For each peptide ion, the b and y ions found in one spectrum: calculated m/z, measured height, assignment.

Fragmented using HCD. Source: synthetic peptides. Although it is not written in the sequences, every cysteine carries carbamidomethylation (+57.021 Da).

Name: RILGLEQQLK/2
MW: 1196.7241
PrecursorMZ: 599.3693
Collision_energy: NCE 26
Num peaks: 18
147.113 63 y1
260.197 56 y2
270.192 4 b2
341.716 8 b6^2
383.277 8 b3
388.255 7 y3
405.745 23 b7^2
469.775 43 b8^2
516.314 22 y4
526.317 16 b9^2
553.382 29 b5
645.357 5 y5
682.425 72 b6
810.483 46 b7
815.462 6 y7
938.542 100 b8
1041.630 6 y9
1051.626 67 b9

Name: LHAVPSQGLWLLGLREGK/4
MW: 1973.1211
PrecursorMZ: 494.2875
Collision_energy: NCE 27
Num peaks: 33
147.113 2 y1
204.134 7 y2
251.150 12 b2
259.658 10 b5^2
303.174 9 b6^2
322.187 22 b3
330.195 5 y6^2
357.882 5 y9^3
367.203 6 b7^2
386.737 13 y7^2
395.577 4 y10^3
395.714 14 b8^2
421.256 72 b4
443.279 27 y8^2
486.281 4 y13^3
489.278 3 y4
518.309 3 b5
518.631 6 y14^3
536.319 92 y9^2
545.296 2 b10^2
592.861 15 y10^2
602.362 4 y5
605.341 10 b6
621.372 100 y11^2
659.383 36 y6
685.401 13 y12^2
728.917 5 y13^2
733.399 4 b7
772.468 36 y7
790.421 26 b8
885.552 13 y8
903.505 5 b9
1071.631 4 y9

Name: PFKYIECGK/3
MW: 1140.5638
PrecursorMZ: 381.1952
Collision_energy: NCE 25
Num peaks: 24
147.113 11 y1
182.586 2 y3^2
187.115 2 b3^2
204.134 23 y2
245.128 13 b2
247.107 1 y4^2
268.647 8 b4^2
303.649 6 y5^2
325.189 11 b5^2
364.165 64 y3
373.223 13 b3
385.181 3 y6^2
389.710 5 b6^2
449.229 47 y7^2
469.726 4 b7^2
493.208 81 y4
498.236 4 b8^2
522.763 100 y8^2
536.287 16 b4
606.292 33 y5
649.371 3 b5
769.355 78 y6
778.413 3 b6
897.450 3 y7

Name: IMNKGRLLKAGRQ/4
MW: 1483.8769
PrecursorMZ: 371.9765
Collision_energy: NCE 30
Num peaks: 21
147.076 6 y1
216.122 2 y4^2
245.132 1 b2
280.169 5 y5^2
303.178 5 y2
336.711 4 y6^2
350.700 3 b6^2
360.199 23 y3
376.244 8 y10^3
393.253 9 y7^2
407.242 4 b7^2
414.258 54 y11^3
431.236 51 y4
457.938 100 y12^3
499.815 86 y9^2
559.331 29 y5
563.862 84 y10^2
620.883 93 y11^2
672.415 5 y6
785.499 4 y7
813.476 5 b7

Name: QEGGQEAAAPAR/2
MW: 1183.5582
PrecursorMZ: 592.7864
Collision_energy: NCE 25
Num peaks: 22
175.119 5 y1
246.156 2 y2
258.108 32 b2
315.130 5 b3
343.209 100 y3
372.151 21 b4
407.214 4 y8^2
414.246 64 y4
464.236 3 y10^2
485.283 62 y5
500.210 5 b5
528.757 3 y11^2
556.320 67 y6
629.253 4 b6
685.363 49 y7
700.290 4 b7
771.327 5 b8
813.421 6 y8
842.364 7 b9
870.443 6 y9
927.464 43 y10
1056.507 3 y11

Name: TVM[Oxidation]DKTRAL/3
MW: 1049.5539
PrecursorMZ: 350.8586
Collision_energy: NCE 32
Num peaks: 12
132.102 6 y1
201.123 5 b2
203.139 4 y2
294.695 13 y5^2
352.208 16 y6^2
359.240 18 y3
425.726 66 y7^2
460.288 100 y4
475.260 18 y8^2
588.383 69 y5
703.410 89 y6
850.445 9 y7

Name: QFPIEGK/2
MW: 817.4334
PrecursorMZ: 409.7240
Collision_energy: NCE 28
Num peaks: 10
147.113 8 y1
204.134 31 y2
272.160 100 y5^2
276.134 6 b2
333.177 28 y3
345.695 2 y6^2
446.261 15 y4
543.314 98 y5
672.335 2 b6
690.382 5 y6

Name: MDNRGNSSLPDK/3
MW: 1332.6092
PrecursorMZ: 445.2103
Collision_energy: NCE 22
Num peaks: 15
147.113 3 y1
247.075 4 b2
262.140 1 y2
323.674 1 y6^2
344.645 3 b6^2
359.193 17 y3
388.161 3 b7^2
431.677 2 b8^2
472.277 5 y4
544.278 28 y10^2
559.309 5 y5
601.792 100 y11^2
646.341 4 y6
688.283 2 b6
862.347 3 b8

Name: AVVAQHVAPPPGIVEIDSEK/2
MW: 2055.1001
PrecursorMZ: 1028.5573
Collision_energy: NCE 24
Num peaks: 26
147.113 2 y1
270.181 3 b3
341.218 3 b4
363.187 4 y3
469.277 6 b5
478.214 5 y4
591.298 4 y5
606.336 22 b6
705.404 50 b7
720.341 4 y6
733.412 3 b15^2
776.441 87 b8
794.422 9 y15^2
819.409 3 y7
858.452 4 y16^2
873.494 5 b9
893.970 4 y17^2
943.505 6 y18^2
1183.620 12 y11
1280.673 100 y12
1336.774 4 b14
1351.710 51 y13
1450.779 9 y14
1578.900 3 b16
1587.838 5 y15
1693.927 3 b17

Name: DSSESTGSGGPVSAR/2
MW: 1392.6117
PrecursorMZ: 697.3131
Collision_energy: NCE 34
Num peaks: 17
175.119 10 y1
203.066 12 b2
246.156 8 y2
290.098 5 b3
333.188 27 y3
419.141 6 b4
432.257 1 y4
506.173 3 b5
529.309 17 y5
586.331 20 y6
643.352 52 y7
730.384 38 y8
787.406 100 y9
888.453 61 y10
975.485 74 y11
1104.528 11 y12
1191.560 4 y13

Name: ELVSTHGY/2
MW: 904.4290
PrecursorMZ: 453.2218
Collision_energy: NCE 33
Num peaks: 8
182.081 8 y1
243.134 19 b2
332.158 5 y6^2
376.162 79 y3
477.209 21 y4
564.241 100 y5
663.310 42 y6
776.394 2 y7

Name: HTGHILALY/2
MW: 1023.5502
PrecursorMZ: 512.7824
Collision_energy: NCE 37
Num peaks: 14
182.081 18 y1
217.101 12 b4^2
239.114 7 b2
273.643 49 b5^2
295.165 9 y2
296.135 8 b3
330.185 34 b6^2
365.703 16 b7^2
366.202 4 y3
433.194 100 b4
546.278 47 b5
659.362 10 b6
730.399 14 b7
843.484 1 b8

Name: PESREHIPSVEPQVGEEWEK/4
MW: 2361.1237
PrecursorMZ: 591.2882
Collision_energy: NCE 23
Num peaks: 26
147.113 3 y1
389.174 4 y6^2
421.211 7 b11^3
425.214 6 b7^2
438.709 8 y7^2
453.561 4 b12^3
462.235 3 y3
496.248 13 b13^3
517.257 6 b9^2
529.271 3 b14^3
551.264 33 y9^2
566.791 13 b10^2
631.312 100 b11^2
679.839 11 b12^2
683.673 2 y17^3
720.320 8 y5
736.337 3 b6
743.868 72 b13^2
757.362 4 y13^2
777.341 65 y6
793.402 5 b14^2
821.913 2 b15^2
849.421 12 b7
876.410 31 y7
1004.468 2 y8
1101.521 3 y9